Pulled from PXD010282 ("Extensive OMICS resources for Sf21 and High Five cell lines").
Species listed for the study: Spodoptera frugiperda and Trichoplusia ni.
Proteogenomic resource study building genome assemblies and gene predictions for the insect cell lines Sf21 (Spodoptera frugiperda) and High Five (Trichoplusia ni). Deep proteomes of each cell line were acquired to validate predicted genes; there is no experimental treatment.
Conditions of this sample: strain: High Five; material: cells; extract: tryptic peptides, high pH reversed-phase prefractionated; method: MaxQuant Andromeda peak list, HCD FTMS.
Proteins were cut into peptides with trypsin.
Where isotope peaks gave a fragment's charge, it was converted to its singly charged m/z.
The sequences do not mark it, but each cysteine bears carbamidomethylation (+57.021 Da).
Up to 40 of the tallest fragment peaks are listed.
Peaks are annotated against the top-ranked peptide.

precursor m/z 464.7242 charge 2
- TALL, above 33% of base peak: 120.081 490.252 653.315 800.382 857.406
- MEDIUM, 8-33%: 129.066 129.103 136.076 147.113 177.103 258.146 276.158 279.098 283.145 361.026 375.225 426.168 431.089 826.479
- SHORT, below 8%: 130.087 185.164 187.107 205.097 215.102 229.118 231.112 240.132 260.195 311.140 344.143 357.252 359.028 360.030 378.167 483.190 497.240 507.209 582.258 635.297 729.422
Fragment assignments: immonium F at 120.081, b(2) at 129.066, y(1)-H2O at 129.103, y(1)-NH3 at 130.087, immonium Y at 136.076, y(1) at 147.113, int GF-CO at 177.103, int DV-CO at 187.107, int GF at 205.097, int DV at 215.102, int VE at 229.118, y(2)-H2O at 258.146, y(2) at 276.158, int YD at 279.098, int FY-CO at 283.145, int FY at 311.140, int DVE at 344.143, y(3) at 375.225, int YDV at 378.167, int FYD at 426.168, int GFYD at 483.190, y(4) at 490.252, int YDVE at 507.209, y(5) at 653.315, y(6) at 800.382, y(7) at 857.406
Assignment: AGFYDVEK
Estimated confidence: confident
Molecular formula: C43H61N9O14
Mass error: +0.1 ppm
Matched intensity: 87%
Bond coverage: 7 of 7
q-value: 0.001
Measured neutral mass: 927.434 Da
Residues whose order the peaks leave open: none